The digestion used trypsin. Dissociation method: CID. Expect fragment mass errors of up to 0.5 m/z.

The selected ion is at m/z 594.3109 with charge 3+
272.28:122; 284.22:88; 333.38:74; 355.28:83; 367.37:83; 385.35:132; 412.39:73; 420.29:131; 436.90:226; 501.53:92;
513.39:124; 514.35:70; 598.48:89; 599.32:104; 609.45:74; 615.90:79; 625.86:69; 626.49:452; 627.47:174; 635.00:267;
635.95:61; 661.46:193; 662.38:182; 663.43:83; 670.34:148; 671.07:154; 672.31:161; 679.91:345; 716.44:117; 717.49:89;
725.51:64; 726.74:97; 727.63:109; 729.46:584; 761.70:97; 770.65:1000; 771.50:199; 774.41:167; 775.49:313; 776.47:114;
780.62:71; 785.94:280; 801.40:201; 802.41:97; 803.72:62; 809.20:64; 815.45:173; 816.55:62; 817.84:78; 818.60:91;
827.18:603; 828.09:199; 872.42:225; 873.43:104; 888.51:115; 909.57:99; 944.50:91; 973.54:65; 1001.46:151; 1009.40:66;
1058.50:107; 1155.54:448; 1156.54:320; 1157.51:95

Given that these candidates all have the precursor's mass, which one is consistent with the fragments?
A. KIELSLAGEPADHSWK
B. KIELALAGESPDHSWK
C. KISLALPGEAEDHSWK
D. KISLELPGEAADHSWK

(C)

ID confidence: 99%
Ion assignments: {"y2": 333.38, "y3": 420.29, "y7++": 436.90, "y8++": 501.53, "b5": 513.39, "a6": 598.48, "b6-NH3": 609.45, "y11-H2O++": 625.86, "b6": 626.49, "b6 13C": 627.47, "y11++": 635.00, "y12-H2O++": 661.46, "y12++": 670.34, "y5": 672.31, "y14++": 770.65, "b8": 780.62, "y6": 801.40, "y6 13C": 802.41, "y15++": 827.18, "y7": 872.42, "y7 13C": 873.43, "b9": 909.57, "y8": 1001.46, "y9": 1058.50, "y10": 1155.54, "y10 13C": 1156.54}